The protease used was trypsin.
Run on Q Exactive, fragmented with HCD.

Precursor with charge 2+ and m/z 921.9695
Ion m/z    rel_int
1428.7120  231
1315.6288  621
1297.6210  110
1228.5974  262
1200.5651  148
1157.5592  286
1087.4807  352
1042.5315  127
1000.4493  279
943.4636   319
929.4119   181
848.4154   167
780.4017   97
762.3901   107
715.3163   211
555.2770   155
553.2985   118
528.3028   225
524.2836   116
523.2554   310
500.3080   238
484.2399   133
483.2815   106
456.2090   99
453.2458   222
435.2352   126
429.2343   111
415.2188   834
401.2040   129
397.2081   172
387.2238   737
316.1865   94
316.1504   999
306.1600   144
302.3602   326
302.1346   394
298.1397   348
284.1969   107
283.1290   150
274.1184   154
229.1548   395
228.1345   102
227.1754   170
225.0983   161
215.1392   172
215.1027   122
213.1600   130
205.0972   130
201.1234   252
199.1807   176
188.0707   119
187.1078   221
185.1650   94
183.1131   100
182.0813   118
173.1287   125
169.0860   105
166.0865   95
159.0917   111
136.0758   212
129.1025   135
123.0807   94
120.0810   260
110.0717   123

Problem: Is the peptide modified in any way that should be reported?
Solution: No, none.

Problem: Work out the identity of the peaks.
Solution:
ion	m/z
y2 +PL	229.15
y3 +S	316.19
y4 +H	453.25
y5 +A	524.28
y7 +QQ	780.40
y8 +Y	943.46
y9 +V	1042.53
y10 +D	1157.56
y11 +A	1228.60
y12 +S	1315.63
y13 +L	1428.71
b2 +LS	201.12
b3 +D	316.15
b4 +V	415.22
b5 +L	528.30
y4-H2O	435.24
y7-H2O	762.39
y12-H2O	1297.62
b2-H2O	183.11
b3-H2O	298.14
b4-H2O	397.21
a2	173.13
a4	387.22
a5	500.31
int. VL-CO	185.17
int. DV-CO	187.11
int. VL	213.16
int. DV	215.10
int. HS	225.10
int. SDV	302.13
Imm-H	110.07
Imm-Y	136.08

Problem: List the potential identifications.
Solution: LSDVLSADVYQQAHSPL (prob. 99%)

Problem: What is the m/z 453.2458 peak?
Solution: m/z: 453.2458 | Ion: y4 | Description: the last 4 residues (HSPL), charge 1+